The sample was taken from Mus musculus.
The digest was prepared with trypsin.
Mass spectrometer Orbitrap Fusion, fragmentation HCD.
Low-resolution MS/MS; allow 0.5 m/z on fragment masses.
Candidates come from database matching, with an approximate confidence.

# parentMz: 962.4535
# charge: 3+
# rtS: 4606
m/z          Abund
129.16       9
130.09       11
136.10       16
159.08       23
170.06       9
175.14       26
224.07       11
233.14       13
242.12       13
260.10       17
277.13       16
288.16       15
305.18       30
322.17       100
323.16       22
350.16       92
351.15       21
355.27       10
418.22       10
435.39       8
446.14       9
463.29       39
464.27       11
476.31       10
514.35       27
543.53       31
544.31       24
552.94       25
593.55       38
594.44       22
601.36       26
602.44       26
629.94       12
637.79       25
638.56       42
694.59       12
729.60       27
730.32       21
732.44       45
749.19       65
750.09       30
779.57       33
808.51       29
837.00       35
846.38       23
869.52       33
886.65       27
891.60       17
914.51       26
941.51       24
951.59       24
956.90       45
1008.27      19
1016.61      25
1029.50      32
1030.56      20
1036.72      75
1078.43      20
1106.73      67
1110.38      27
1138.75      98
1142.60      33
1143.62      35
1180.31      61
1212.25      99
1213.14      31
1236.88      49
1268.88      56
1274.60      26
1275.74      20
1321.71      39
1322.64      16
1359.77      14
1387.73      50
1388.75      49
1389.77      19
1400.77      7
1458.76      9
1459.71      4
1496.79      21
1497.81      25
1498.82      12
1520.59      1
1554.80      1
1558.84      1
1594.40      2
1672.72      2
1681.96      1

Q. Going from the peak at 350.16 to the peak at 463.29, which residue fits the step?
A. Here the gap is 113.13, a match for leucine or isoleucine (L/I) with its residue mass of 113.08.

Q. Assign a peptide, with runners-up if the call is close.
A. WYLFGM(ox)GNEVDVHSAFFHGQALTSR
Confidence: almost certain, 99%

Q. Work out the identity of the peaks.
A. 136.10: Y immonium | 159.08: W immonium | 175.14: y1+ | 322.17: a2+ | 350.16: b2+ | 351.15: b2+ M+1 | 463.29: b3+ | 464.27: b3+ M+1 | 476.31: y4+ | 730.32: y13++ | 732.44: y7+ | 779.57: y14++ | 808.51: y22+++ | 837.00: y15++ | 846.38: y23+++ | 869.52: y8+ | 886.65: y16++ | 1008.27: y18++ | 1016.61: y9+ | 1036.72: y19++ | 1110.38: y20++ | 1138.75: y21++ | 1212.25: y22++ | 1268.88: y23++ | 1321.71: y12+ | 1322.64: y12+ M+1 | 1458.76: y13+ | 1459.71: y13+ M+1 | 1672.72: y15+

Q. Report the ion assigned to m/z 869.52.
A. The peak at m/z 869.52 belongs to y8+, i.e. the last 8 residues (HGQALTSR), charge 1+.

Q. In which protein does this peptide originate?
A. Ceruloplasmin (Cp, Q61147), residues 282 to 306.